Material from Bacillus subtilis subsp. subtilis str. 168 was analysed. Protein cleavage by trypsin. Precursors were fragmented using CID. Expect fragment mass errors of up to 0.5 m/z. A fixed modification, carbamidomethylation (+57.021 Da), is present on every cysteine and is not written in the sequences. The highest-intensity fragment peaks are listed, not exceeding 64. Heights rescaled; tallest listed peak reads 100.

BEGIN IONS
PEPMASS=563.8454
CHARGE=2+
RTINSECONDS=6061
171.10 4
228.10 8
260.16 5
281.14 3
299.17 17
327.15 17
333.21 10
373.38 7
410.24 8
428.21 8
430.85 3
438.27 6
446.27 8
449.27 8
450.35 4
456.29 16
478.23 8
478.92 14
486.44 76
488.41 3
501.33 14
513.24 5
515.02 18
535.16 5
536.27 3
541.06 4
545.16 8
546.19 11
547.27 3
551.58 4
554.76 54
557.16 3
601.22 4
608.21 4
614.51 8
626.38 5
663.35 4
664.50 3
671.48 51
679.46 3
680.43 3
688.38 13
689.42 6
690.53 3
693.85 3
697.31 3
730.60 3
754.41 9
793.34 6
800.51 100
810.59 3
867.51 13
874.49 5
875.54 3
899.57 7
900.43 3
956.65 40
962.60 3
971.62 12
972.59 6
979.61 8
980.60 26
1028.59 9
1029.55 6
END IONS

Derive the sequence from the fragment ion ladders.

Precursor at m/z 563.8454 and 2+, hence neutral mass 1125.676 Da.

y series read C-terminus first; origin at water plus a proton (19.018):
y2 260.16: +241.14 = maybe K/Q + L/I; order not shown
y3 373.38: +113.22 = L/I
y4 501.33: +127.95 = K/Q
y5 614.51: +113.18 = L/I
y6 671.48: +56.97 = G
y7 800.51: +129.03 = E
y8 899.57: +99.06 = V
y9 956.65: +57.08 = G
Mass difference, last y ion to MH+: 170.03 = maybe A + V, or G + L/I; order not shown

From a start of one proton (1.007), the b ions read from the N-terminal end:
b2 171.10: +170.09 = maybe A + V, or G + L/I; order not shown
b3 228.10: +57.00 = G
b4 327.15: +99.05 = V
b5 456.29: +129.14 = E
b6 513.24: +56.95 = G
b7 626.38: +113.14 = L/I
b8 754.41: +128.03 = K/Q
b9 867.51: +113.10 = L/I
b10 980.60: +113.09 = L/I
(MH+ - H2O) less the final b ion: 128.07 = K/Q

From these steps alone: {170.09}GVEGL(K/Q)LL(K/Q). L = Leu or Ile.

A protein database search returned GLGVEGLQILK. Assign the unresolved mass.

Gap 170.09 -> GL (170.106)
Its calculated mass is 1125.676 Da, and the precursor gives 1125.676.

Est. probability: 0.99
Peak annotations:
y7	800.51
p-H2O²⁺	554.76
y6	671.48
y9	956.65
b10	980.60
b4	327.15
a4	299.17
b5	456.29
y4	501.33
y9²⁺	478.92
b9	867.51
b8	754.41
y5	614.51
b3	228.10
y8	899.57
y3	373.38
b5-H2O	438.27
b7	626.38
b6	513.24
y2	260.16
b2	171.10
b10-H2O	962.60
y8 iso1	900.43